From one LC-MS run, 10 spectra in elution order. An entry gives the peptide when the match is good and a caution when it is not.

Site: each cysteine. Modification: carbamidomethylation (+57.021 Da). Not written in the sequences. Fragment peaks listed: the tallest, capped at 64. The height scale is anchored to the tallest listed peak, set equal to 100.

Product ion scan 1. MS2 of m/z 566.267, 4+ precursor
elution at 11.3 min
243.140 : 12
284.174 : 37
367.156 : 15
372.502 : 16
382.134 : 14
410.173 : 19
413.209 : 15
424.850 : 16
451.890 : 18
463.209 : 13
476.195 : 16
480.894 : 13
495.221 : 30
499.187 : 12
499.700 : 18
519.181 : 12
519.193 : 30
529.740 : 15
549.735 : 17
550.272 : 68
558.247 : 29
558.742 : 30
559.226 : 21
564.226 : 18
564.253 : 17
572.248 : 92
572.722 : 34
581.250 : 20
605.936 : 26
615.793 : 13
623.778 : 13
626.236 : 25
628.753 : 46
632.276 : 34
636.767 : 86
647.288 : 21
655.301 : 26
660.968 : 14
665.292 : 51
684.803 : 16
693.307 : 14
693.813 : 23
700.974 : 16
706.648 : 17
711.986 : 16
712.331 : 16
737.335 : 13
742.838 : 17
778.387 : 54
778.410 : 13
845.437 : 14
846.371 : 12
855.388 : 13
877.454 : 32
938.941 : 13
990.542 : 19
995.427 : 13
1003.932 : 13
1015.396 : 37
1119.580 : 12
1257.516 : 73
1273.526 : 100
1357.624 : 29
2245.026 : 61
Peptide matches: not identified

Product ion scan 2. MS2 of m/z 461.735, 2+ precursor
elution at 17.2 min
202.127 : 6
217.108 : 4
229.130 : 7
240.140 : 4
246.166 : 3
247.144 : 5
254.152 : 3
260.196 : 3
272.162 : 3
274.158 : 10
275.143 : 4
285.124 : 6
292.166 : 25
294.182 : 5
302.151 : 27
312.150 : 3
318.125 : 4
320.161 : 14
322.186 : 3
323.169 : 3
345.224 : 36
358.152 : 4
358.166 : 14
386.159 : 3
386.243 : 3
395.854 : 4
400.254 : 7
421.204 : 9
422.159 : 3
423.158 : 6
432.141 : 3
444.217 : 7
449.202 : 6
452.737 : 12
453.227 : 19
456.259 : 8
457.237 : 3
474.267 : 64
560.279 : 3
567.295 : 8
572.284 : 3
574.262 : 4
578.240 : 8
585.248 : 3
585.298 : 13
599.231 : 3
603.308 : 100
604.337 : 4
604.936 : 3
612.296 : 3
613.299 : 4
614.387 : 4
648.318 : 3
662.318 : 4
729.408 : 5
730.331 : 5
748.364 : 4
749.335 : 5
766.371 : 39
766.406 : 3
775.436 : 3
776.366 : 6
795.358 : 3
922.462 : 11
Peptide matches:
1. K(+27.99)YEEVAR	uncertain, 55%
2. (+27.99)-KYEEVAR	outside chance, 30%
The site of the modification is ambiguous.
What each peak is (best match):
229.13	y2-NH3
292.17	a2
302.15	b2-H2O
320.16	b2
345.22	y3
421.20	a3
449.20	b3
456.26	y4-H2O
457.24	y4-NH3
474.27	y4
578.24	b4
585.30	y5-H2O
603.31	y5
730.33	b6-H2O
766.37	y6
922.46	prec

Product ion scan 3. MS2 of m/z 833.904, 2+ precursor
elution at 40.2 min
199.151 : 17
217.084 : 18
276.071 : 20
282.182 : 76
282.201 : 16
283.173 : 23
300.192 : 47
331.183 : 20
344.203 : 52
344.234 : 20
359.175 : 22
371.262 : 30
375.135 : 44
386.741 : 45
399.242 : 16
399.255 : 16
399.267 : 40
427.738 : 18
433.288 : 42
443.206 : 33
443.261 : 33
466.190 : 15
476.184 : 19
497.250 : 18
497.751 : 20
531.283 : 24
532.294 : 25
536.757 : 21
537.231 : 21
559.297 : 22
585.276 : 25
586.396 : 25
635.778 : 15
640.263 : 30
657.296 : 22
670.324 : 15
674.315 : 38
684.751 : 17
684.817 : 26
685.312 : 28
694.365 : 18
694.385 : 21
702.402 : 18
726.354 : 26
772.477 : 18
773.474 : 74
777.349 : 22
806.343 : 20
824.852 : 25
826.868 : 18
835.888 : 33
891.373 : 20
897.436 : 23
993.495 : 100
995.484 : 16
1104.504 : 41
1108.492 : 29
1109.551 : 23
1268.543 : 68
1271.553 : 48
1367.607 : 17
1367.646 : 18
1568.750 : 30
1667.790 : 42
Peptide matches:
1. VTVVCDPSDYN(+0.98)VVAK	outside chance, 30%
What each peak is:
282.18	b3-H2O
300.19	b3
359.18	internal-VVC
375.14	internal-VCD
399.26	b4
497.25	y9++
497.75	y9++ M+1
559.30	b5
674.32	b6
694.39	y6
993.50	y9
1268.54	y11
1367.61	y12

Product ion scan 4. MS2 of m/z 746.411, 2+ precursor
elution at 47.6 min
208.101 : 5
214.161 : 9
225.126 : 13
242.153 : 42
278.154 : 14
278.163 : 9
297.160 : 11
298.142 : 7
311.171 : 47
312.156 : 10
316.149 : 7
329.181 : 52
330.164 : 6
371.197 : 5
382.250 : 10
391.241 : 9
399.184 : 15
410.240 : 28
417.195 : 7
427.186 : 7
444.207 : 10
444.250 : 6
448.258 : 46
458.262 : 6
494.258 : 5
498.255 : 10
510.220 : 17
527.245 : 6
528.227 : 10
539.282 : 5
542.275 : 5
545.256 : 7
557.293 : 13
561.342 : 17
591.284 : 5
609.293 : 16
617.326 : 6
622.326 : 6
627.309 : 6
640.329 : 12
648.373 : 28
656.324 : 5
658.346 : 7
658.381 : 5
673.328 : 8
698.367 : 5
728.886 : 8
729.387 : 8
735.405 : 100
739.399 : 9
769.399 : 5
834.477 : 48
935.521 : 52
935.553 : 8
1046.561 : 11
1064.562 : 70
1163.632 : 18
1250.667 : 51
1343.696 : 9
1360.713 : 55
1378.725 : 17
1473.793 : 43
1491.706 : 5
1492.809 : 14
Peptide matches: not identified

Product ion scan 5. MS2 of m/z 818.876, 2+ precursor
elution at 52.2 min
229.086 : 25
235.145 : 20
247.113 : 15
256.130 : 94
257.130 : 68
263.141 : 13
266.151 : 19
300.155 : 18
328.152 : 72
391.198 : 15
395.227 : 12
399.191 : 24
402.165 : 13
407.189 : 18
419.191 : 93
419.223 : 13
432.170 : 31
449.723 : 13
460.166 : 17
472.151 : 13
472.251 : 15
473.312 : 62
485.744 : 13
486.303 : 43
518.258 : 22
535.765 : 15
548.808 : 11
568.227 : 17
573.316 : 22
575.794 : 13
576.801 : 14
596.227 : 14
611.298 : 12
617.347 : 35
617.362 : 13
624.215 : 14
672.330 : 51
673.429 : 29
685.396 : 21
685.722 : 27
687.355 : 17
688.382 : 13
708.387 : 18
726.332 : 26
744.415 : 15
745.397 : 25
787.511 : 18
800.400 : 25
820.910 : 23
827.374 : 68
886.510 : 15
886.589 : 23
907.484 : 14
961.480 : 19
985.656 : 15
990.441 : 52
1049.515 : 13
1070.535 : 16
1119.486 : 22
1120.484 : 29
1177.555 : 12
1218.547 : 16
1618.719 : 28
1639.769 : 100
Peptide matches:
1. (+27.99)-VQYVEYTDDTFTK	probable, 85%
Matched intensity: 28% | Bonds covered: 8 of 12 | Order not shown by the fragments: V1-Q2, D9-T10, F11-K13
What each peak is:
256.13	b2
391.20	a3
395.23	y3
402.17	b3-NH3
419.19	b3
518.26	b4
611.30	y5
726.33	y6
827.37	y7
990.44	y8
1119.49	y9
1120.48	y9 M+1
1218.55	y10

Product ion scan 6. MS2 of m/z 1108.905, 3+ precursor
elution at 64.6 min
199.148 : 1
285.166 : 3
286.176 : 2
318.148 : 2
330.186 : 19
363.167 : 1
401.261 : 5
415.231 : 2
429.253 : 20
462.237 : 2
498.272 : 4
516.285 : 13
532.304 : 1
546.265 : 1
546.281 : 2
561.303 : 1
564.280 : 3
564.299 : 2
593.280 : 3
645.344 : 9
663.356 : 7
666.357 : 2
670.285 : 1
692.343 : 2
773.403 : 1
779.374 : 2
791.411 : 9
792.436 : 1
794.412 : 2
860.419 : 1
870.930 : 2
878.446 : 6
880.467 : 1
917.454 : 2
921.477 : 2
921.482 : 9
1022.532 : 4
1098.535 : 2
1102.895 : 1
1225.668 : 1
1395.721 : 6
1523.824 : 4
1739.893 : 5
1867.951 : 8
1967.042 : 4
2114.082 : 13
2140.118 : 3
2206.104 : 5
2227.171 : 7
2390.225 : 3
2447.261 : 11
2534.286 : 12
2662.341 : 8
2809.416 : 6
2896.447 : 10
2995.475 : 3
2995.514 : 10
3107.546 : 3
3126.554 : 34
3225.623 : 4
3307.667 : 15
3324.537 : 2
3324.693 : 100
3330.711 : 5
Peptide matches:
1. VVMVSFQSGYLFVQTDKPIYTPGSN(+0.98)VQYR	favoured, 65%
2. VVMVSFQSGYLFVQTDKPIYTPGSNVQ(+0.98)YR	outside chance, 20%
What each peak is (best match):
199.15	b2
330.19	b3
401.26	a4
429.25	b4
462.24	internal-VSFQ
498.27	b5-H2O
516.29	b5
593.28	y10++
645.34	b6-H2O
663.36	b6
773.40	b7-H2O
791.41	b7
860.42	b8-H2O
878.45	b8
917.45	b9-H2O
1098.54	b10
1102.90	prec-H2O+++
1395.72	y12
1523.82	y13
1739.89	y15
1867.95	y16
1967.04	y17
2114.08	y18
2140.12	b19
2227.17	y19
2390.23	y20
2447.26	y21
2534.29	y22
2662.34	y23
2809.42	y24
2896.45	y25
2995.48	y26
3126.55	y27
3225.62	y28
3324.69	prec

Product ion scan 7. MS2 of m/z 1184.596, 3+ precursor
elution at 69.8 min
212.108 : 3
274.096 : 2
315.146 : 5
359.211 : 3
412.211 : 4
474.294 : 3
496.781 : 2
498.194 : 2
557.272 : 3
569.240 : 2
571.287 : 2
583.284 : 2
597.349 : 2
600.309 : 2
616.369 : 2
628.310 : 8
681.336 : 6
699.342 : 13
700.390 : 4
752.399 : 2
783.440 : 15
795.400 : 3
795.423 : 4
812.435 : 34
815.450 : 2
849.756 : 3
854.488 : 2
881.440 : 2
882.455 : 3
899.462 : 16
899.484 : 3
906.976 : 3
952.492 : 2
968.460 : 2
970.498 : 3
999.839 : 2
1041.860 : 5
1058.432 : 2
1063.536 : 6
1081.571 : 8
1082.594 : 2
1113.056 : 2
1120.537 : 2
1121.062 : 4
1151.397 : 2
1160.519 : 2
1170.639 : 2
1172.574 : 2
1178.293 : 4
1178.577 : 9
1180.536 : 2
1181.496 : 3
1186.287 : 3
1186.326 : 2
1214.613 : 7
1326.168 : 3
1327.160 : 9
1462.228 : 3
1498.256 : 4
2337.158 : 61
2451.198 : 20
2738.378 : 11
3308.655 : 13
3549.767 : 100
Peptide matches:
1. ELWQAALSSLNPNPTDSCPLYLSHAAVAALPSR as its M+2 isotope	uncertain, 60%
2. ELWQAALSSLN(+0.98)PNPTDSCPLYLSHAAVAALPSR as its M+1 isotope	outside chance, 30%
The 1 Da shift has two readings: isotope or deamidation.
What each peak is (best match):
315.15	internal-WQ
496.78	y10++
557.27	b4
600.31	a5
628.31	b5
681.34	b6-H2O
699.34	b6
783.44	y15++
795.40	b7-NH3
812.44	b7
881.44	b8-H2O
899.46	b8
906.98	y17++
1063.54	y20++
1081.57	b10-H2O
1326.17	y25++
2337.16	y22
2451.20	y23
2738.38	y26
3549.77	prec

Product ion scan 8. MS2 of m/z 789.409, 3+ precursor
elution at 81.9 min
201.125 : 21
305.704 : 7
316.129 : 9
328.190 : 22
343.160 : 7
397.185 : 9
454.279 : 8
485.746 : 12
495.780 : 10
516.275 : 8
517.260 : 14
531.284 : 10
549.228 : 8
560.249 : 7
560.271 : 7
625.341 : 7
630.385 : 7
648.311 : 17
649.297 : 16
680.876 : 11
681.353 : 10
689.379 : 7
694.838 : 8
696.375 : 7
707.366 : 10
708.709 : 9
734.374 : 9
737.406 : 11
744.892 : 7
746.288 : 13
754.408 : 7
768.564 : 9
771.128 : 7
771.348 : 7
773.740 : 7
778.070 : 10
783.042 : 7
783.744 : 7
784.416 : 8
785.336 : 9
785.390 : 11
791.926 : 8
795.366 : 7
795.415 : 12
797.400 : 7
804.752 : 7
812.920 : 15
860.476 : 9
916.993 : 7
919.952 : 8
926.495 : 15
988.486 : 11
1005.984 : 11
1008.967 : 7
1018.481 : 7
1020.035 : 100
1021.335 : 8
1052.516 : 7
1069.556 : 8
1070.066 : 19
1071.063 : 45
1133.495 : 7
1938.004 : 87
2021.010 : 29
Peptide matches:
1. DIVTSNGVIHLIDQ(+0.98)VLMPDSAK	outside chance, 30%
2. DIVTSN(+0.98)GVIHLIDQVLMPDSAK	outside chance, 20%
The site of the modification is ambiguous.
What each peak is (best match):
201.13	a2
328.19	b3
516.28	b5
517.26	y5
648.31	y6
680.88	b13-NH3++
689.38	b13++
734.37	y13++
744.89	b14-H2O++
783.74	prec-NH3+++
860.48	y8
916.99	b17-NH3++
1020.04	y19++
1069.56	y20++
1070.07	y20++ M+1
1938.00	y18
2021.01	y19-H2O

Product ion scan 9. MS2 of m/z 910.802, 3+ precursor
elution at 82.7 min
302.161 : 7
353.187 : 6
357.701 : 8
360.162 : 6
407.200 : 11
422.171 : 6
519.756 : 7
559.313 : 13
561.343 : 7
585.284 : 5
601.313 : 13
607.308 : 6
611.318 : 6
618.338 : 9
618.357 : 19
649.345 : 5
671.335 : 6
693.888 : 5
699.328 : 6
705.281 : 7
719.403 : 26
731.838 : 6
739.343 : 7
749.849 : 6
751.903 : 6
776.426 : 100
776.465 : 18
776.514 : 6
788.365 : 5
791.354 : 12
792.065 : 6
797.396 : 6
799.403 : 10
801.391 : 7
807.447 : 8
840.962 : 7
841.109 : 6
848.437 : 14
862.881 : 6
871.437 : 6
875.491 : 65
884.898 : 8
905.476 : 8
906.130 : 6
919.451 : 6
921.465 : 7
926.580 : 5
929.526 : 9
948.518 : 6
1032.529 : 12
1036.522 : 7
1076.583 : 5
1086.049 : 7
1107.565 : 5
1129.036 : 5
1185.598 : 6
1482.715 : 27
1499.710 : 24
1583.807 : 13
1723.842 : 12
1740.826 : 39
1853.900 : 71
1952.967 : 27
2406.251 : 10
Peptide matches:
1. AADPDFVMGHVISTGLELVGTGSSVLR as its M+2 isotope	probable, 90%
Matched intensity: 46% | Bonds covered: 8 of 26 | Order not shown by the fragments: A1-G15, S23-R27
What each peak is:
559.31	y11++
561.34	y5
618.36	y6
719.40	y7
749.85	b15++
776.43	y8
797.40	b16-H2O++
875.49	y9
1740.83	b17
1853.90	b18
1952.97	b19

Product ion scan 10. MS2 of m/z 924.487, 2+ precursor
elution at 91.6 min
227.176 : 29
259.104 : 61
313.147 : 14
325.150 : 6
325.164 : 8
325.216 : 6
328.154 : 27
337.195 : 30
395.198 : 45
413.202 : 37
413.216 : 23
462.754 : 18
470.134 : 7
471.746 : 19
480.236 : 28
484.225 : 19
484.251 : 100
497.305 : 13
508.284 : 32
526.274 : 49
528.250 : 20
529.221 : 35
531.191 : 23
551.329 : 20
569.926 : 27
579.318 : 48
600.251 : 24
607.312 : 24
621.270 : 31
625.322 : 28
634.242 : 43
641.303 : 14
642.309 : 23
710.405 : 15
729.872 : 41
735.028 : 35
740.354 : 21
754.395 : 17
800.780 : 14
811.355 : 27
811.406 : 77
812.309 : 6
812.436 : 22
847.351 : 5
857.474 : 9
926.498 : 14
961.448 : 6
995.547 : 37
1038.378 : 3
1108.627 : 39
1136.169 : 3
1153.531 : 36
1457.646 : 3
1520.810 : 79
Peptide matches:
1. (+27.99)-GLEPTVDALIGIDGFFR	probable, 85%
Matched intensity: 27% | Bonds covered: 8 of 16 | Order not shown by the fragments: G1-E3, P4-V6, A8-L9, G14-R17
What each peak is:
328.15	b3
462.75	y8++
526.27	y4
607.31	b6-H2O
625.32	b6
641.30	y5
740.35	b7
754.40	y6
811.41	y7
1108.63	y10
1520.81	y14

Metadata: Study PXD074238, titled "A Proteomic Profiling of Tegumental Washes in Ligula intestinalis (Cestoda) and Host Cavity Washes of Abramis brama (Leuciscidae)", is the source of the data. The study characterises the host–parasite interface between Ligula intestinalis plerocercoids and their fish host, the common bream. Proteomes of tegumental washes from the parasite surface and of body cavity washes from infected and uninfected bream were compared, with each sample run in duplicate. Experimental condition: extract: PBS wash with protease inhibitors. Enzyme: trypsin. The spectra were recorded on timsTOF Pro.